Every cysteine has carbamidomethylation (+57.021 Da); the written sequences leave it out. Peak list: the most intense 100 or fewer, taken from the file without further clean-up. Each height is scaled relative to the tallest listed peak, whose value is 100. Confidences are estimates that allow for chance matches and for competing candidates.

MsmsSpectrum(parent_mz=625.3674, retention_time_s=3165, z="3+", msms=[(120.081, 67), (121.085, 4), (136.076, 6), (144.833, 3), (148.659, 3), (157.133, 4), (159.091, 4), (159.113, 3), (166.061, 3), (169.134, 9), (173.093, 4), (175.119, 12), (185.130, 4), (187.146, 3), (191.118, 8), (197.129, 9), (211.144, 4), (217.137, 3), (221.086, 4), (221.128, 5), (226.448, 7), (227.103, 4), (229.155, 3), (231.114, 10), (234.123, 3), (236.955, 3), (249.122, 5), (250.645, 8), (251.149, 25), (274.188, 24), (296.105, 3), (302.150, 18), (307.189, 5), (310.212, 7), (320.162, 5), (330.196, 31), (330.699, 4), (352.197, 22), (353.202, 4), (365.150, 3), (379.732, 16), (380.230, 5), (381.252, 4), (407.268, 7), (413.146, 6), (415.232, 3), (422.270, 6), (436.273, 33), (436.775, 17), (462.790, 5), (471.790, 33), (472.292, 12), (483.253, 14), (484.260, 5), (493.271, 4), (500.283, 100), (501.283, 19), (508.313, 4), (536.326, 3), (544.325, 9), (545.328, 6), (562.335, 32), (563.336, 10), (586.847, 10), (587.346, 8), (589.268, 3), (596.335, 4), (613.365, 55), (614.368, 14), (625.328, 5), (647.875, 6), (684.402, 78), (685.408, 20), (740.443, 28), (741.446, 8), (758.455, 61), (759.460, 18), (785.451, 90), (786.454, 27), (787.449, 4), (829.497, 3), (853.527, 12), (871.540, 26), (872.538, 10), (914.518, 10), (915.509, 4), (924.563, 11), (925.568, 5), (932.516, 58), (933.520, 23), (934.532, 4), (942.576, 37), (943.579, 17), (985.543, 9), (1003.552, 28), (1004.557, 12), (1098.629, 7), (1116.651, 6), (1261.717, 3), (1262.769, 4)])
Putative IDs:
#1 LHTPLPVLAFTALPEVR [99%]
Calculated mass: 1873.0826 Da; Precursor error: -1.2 ppm
Ion assignments:
- y(1), 175.119
- y(2), 274.188
- y(4), 500.283
- y(4)^2+, 250.645
- y(5), 613.365
- y(5)^2+, 307.189
- y(6), 684.402
- y(7), 785.451
- y(8), 932.516
- y(9), 1003.552
- y(10), 1116.651
- b(2), 251.149
- b(3), 352.197
- b(5), 562.335
- b(6)^2+, 330.196
- b(7), 758.455
- b(7)^2+, 379.732
- b(8), 871.540
- b(8)^2+, 436.273
- b(9), 942.576
- b(9)^2+, 471.790
- b(12), 1261.717
- y(4)-NH3, 483.253
- y(5)-NH3, 596.335
- y(8)-H2O, 914.518
- y(9)-H2O, 985.543
- y(9)-H2O^2+, 493.271
- y(10)-H2O, 1098.629
- y(12)-H2O^2+, 647.875
- b(5)-H2O, 544.325
- b(7)-H2O, 740.443
- b(8)-H2O, 853.527
- b(9)-H2O, 924.563
- b(9)-H2O^2+, 462.790
- b(10)-H2O^2+, 536.326
- b(11)-H2O^2+, 586.847
- internal LA-CO, 157.133
- internal PV-CO, 169.134
- internal TA, 173.093
- internal LA, 185.130
- internal PV, 197.129
- internal PL, 211.144
- internal FT-CO, 221.128
- internal PE, 227.103
- internal FT-H2O, 231.114
- internal FT, 249.122
- internal AFT-H2O, 302.150
- internal LPV, 310.212
- internal AFT, 320.162
- internal PVLA, 381.252
- internal PLPV, 407.268
- imm F, 120.081
- imm F 13C, 121.085
- b(6)^2+ 13C, 330.699
- b(3) 13C, 353.202
- b(7)^2+ 13C, 380.230
- b(8)^2+ 13C, 436.775
- b(9)^2+ 13C, 472.292
- y(4)-NH3 13C, 484.260
- y(4) 13C, 501.283
- b(5)-H2O 13C, 545.328
- b(5) 13C, 563.336
- b(11)-H2O^2+ 13C, 587.346
- y(5) 13C, 614.368
- y(6) 13C, 685.408
- b(7)-H2O 13C, 741.446
- b(7) 13C, 759.460
- y(7) 13C, 786.454
- b(8) 13C, 872.538
- b(9)-H2O 13C, 925.568
- y(8) 13C, 933.520
- b(9) 13C, 943.579
- y(9) 13C, 1004.557

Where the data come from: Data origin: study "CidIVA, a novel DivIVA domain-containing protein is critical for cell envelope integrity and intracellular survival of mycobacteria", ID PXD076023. Recorded for this sample: organism: Mycobacterium smegmatis; material: cell lysate immunoprecipitate; treatment: anti-FLAG pull-down; time: 12 h growth. The peptides come from proteins digested with trypsin. MS instrument: orbitrap | fragmentation: HCD.